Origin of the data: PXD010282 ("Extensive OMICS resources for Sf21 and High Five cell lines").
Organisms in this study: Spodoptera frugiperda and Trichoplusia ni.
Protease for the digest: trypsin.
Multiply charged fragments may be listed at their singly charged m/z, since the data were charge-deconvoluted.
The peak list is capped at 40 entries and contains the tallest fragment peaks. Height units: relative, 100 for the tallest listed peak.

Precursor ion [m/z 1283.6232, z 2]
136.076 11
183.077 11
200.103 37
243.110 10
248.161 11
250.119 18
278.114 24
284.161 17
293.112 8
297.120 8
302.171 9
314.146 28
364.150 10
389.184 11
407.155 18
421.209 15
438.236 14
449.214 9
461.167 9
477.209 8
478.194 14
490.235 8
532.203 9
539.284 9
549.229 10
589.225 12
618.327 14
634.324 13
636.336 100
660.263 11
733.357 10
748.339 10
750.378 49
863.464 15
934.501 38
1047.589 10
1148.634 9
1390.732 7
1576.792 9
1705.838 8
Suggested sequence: AQNYEAALEDANQTIALNPTW[Trp->Kynurenin]TK (fairly confident)
Elemental formula: C111H172N30O40
Error: -1.1 ppm
Backbone bonds with an ion: 15 of 22
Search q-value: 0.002
What each peak is:
136.076 11 imm Y
183.077 11 b_2-NH3
200.103 37 b_2
243.110 10 internal-QN
248.161 11 y_2
250.119 18 internal-NY-CO
278.114 24 internal-NY
284.161 17 unassigned
293.112 8 internal-YE
297.120 8 b_3-NH3
302.171 9 unassigned
314.146 28 b_3
364.150 10 internal-YEA
389.184 11 internal-PTW[Trp->Kynurenin]
407.155 18 internal-NYE
421.209 15 y_3-NH3
438.236 14 y_3
449.214 9 a_4
461.167 9 unassigned
477.209 8 b_4
478.194 14 internal-NYEA
490.235 8 unassigned
532.203 9 unassigned
539.284 9 y_4
549.229 10 unassigned
589.225 12 b_5-NH3
618.327 14 y_5-H2O
634.324 13 unassigned
636.336 100 y_5
660.263 11 b_6-NH3
733.357 10 y_6-NH3
748.339 10 unassigned
750.378 49 y_6
863.464 15 y_7
934.501 38 y_8
1047.589 10 y_9
1148.634 9 y_10
1390.732 7 y_12
1576.792 9 y_14
1705.838 8 y_15